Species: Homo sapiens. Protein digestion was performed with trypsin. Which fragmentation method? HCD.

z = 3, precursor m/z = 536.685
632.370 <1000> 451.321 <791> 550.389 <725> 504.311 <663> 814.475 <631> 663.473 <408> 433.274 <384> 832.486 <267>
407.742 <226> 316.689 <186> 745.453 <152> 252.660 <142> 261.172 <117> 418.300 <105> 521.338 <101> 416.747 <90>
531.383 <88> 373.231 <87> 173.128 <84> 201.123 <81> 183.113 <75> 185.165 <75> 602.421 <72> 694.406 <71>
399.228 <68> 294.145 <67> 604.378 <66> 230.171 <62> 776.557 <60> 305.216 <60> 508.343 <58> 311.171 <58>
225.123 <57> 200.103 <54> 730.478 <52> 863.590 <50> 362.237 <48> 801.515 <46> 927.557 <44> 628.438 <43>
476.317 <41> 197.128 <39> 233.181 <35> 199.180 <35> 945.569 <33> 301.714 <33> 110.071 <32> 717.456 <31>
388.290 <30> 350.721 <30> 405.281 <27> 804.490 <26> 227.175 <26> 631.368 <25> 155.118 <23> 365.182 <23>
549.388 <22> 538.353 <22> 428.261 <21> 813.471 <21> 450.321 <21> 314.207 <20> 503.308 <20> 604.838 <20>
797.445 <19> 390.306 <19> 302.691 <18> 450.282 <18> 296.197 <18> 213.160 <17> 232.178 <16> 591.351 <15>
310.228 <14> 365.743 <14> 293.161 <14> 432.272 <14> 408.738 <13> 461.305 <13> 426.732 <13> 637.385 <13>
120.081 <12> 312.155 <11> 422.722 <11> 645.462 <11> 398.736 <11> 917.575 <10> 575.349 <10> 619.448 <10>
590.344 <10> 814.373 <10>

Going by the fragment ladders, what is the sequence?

Precursor record: m/z 536.685 | charge 3+ | neutral mass 1607.033 Da.

Series: y; read from: C-terminus; start: water plus a proton (19.018):
y1 451.321: +432.303 = K(+304.21)
y2 550.389: +99.068 = V
y3 663.473: +113.084 = L/I
y4 776.557: +113.084 = L/I
y5 863.590: +87.033 = S
How far from the last y ion to MH+? 744.45 = a gap (residues unknown)

b ions read from the N-terminal end; the starting point is a proton (1.007):
b1 362.237: +361.230 = G with the terminal +304.21
b2 433.274: +71.037 = A
b3 504.311: +71.037 = A
b4 632.370: +128.059 = Q
b5 745.453: +113.083 = L/I
b6 832.486: +87.033 = S
b7 945.569: +113.083 = L/I
MH+ - H2O - last b ion: 644.46 = a gap (residues unknown)

The peptide comes out as [TMTpro]-GAAQLSILVK[TMTpro], calculated mass 1607.027 Da. The mass differences alone cannot distinguish L from I.

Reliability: very high
Explained peaks:
| m/z | ion |
|---|---|
| 173.128 | int LS-CO |
| 183.113 | int LS-H2O |
| 185.165 | int LV-CO |
| 199.180 | int IL-CO |
| 200.103 | int AQ |
| 201.123 | int LS |
| 213.160 | int LV |
| 227.175 | int IL |
| 296.197 | int LSI-H2O |
| 305.216 | cleaved tag |
| 314.207 | int LSI |
| 362.237 | b1 |
| 405.281 | a2 |
| 433.274 | b2 |
| 451.321 | y1 |
| 476.317 | a3 |
| 504.311 | b3 |
| 550.389 | y2 |
| 604.378 | a4 |
| 632.370 | b4 |
| 645.462 | y3-H2O |
| 663.473 | y3 |
| 717.456 | a5 |
| 745.453 | b5 |
| 776.557 | y4 |
| 804.490 | a6 |
| 814.475 | b6-H2O |
| 832.486 | b6 |
| 863.590 | y5 |
| 917.575 | a7 |
| 927.557 | b7-H2O |
| 945.569 | b7 |